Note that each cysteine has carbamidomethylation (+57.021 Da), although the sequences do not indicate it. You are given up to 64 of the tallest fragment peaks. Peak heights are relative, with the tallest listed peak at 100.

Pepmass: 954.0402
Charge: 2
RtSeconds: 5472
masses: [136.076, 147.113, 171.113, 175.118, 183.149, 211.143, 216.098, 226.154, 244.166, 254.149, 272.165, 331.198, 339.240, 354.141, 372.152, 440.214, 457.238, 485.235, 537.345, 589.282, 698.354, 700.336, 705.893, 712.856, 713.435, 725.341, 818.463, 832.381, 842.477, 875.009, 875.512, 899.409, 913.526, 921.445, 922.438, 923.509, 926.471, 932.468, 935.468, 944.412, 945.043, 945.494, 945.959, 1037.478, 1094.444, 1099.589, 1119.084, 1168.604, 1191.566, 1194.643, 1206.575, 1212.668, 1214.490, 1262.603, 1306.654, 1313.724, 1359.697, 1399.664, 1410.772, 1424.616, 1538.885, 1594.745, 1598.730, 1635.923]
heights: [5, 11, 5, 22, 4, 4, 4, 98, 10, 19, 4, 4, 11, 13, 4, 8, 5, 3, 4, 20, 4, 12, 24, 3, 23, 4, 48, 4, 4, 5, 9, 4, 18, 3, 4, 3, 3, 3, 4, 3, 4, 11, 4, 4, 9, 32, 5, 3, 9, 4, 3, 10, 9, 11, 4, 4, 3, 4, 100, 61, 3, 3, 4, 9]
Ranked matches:
1) GTLPKPTLWAEPASVIAR: very high, 99%
Modified residues: none; Elemental formula: C88H143N23O24; Calculated mass: 1906.0676 Da; Taxon: Homo sapiens; Observed mass: 1906.066 Da; Order taken from the database: G1-T2, P12-A17
Annotation: {"175.118": "y1+", "183.149": "internal-LP-CO", "211.143": "internal-LP", "226.154": "internal-PK", "244.166": "a3+", "254.149": "b3-H2O+", "272.165": "b3+", "339.240": "internal-LPK", "537.345": "internal-PKPTL", "698.354": "internal-PTLWAE", "705.893": "y13++", "713.435": "y7+", "818.463": "y15++", "842.477": "y8+", "875.009": "y16++", "875.512": "y16++ isotope", "913.526": "y9+", "945.043": "p-H2O++", "1099.589": "y10+", "1194.643": "b11+", "1212.668": "y11+", "1313.724": "y12+", "1410.772": "y13+", "1538.885": "y14+", "1635.923": "y15+"}

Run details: Sample source (organism): Homo sapiens. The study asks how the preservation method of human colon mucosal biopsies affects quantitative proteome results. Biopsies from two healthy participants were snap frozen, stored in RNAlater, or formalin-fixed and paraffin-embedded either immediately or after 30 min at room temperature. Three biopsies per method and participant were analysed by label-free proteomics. Sample details: material: colon mucosal biopsy (sigmoid colon); clinical group: healthy; treatment: RNAlater; time: 0 min before stabilization; method: label-free nanoLC-MS/MS, Q Exactive Plus, positive HCD. Fragmentation was done with HCD.